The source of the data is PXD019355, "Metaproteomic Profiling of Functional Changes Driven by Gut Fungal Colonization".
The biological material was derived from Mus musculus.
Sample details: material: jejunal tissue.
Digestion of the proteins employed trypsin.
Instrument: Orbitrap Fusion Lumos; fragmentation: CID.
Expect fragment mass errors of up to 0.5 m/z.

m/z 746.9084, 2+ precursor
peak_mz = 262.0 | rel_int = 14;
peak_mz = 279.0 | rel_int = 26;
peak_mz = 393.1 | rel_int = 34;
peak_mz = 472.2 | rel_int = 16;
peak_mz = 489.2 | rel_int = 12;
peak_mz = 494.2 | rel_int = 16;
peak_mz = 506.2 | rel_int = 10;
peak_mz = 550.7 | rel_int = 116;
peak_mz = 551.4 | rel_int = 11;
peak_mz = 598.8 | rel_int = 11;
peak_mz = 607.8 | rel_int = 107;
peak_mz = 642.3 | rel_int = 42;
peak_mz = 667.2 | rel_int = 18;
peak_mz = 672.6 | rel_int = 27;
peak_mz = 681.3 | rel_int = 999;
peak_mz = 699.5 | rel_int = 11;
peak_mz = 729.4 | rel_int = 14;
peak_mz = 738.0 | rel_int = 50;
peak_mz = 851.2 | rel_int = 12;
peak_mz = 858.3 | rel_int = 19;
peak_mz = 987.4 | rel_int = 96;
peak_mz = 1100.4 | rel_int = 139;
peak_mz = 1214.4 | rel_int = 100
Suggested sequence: (tmt)-LEGLTDEINFL
Reliability: confident
Close rivals: none close
Modified residues: a TMT 6/10/11-plex tag on the N-terminus | Elemental formula: C65[13C]4H110N13[15N]O22 | Theoretical neutral mass: 1491.8024 Da | Matched intensity: 29% | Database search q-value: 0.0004 | Species: Mus musculus | Measured neutral mass: 1491.802 Da
Peak identities: 1100.4 -> b8, 1214.4 -> b9, 987.4 -> b7, 738.0 -> precursor-H2O++, 642.3 -> b4, 393.1 -> y3, 279.0 -> y2, 858.3 -> b6, 472.2 -> b2, 489.2 -> y4-NH3, 506.2 -> y4